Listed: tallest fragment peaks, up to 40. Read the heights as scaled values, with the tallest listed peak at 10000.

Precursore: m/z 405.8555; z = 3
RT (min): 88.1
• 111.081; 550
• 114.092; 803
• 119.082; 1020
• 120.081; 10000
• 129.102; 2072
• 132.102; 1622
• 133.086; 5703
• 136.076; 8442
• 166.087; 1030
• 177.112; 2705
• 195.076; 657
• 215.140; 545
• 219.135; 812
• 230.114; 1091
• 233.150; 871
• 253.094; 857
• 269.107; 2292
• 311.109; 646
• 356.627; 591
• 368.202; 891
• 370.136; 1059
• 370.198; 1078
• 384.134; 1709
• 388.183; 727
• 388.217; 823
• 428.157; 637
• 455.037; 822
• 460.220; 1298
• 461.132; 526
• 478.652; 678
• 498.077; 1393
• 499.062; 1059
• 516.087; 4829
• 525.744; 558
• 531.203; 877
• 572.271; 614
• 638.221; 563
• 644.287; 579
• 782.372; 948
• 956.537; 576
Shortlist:
  MHDFLKYDF | 0.99
Formula: C58H78N12O15S | Calculated monoisotopic mass: 1214.5430 Da | Mass error: +1.3 ppm | Share of listed intensity explained: 42% | Backbone bonds with an ion: 5 of 8 | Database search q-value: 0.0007 | Protein's organism: Homo sapiens | Residues the ladder does not order: M1-H2, K6-D8
Marked peaks:
166.09 → y1
572.27 → y4
269.11 → b2
384.13 → b3
531.20 → b4
644.29 → b5
525.74 → b8++
253.09 → int HD
120.08 → immonium F
136.08 → immonium Y

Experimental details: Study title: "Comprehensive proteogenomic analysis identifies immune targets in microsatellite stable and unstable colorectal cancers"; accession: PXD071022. Organism(s): Homo sapiens. Sample details: material: primary tumor tissue (colon); clinical group: colorectal adenocarcinoma; extract: HLA class I peptides (W6/32 immunoprecipitation). No enzymatic digestion preceded the measurement of these peptides. For these measurements the instrument was Orbitrap Ascend.